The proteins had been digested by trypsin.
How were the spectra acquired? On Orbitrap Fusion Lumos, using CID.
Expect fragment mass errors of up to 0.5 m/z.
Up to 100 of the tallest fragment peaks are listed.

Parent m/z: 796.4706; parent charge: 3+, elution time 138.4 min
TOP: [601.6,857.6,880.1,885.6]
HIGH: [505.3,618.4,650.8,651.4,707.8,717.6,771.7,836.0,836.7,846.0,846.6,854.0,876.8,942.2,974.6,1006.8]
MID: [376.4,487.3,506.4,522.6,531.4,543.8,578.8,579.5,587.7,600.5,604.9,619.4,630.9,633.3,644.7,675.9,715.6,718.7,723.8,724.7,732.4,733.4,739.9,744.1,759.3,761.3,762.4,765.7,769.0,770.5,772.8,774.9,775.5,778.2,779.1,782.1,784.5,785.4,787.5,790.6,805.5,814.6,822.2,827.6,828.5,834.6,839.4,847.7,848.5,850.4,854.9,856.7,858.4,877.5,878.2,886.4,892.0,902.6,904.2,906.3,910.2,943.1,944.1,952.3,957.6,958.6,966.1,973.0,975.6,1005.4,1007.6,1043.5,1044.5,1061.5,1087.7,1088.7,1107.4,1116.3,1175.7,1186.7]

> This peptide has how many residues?
The peptide has 14 residues.

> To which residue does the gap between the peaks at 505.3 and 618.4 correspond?
Subtraction gives 113.1, which matches the residue mass of leucine or isoleucine (L/I) (113.1).

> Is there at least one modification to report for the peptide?
Yes, the peptide is modified: a TMT 6/10/11-plex tag on the N-terminus, a TMT 6/10/11-plex tag on K1 and a TMT 6/10/11-plex tag on K14.

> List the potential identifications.
1) [TMT6plex]-K[TMT6plex]QEEIDVIQEVLEK[TMT6plex] | almost certain, 99%

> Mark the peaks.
{"376.4": "y1", "487.3": "y2-H2O or b4^2", "505.3": "y2", "506.4": "y2 13C", "600.5": "y3-H2O", "601.6": "b6^2", "618.4": "y3", "619.4": "y3 13C", "650.8": "b7^2", "707.8": "b8^2 or y10^2", "715.6": "b2", "717.6": "y4", "718.7": "y4 13C", "771.7": "b9^2", "836.0": "b10^2", "846.6": "y5", "847.7": "y5 13C", "876.8": "b11-H2O^2", "885.6": "b11^2", "942.2": "b12^2", "957.6": "y6-NH3", "974.6": "y6", "975.6": "y6 13C", "1006.8": "b13^2", "1087.7": "y7", "1088.7": "y7 13C"}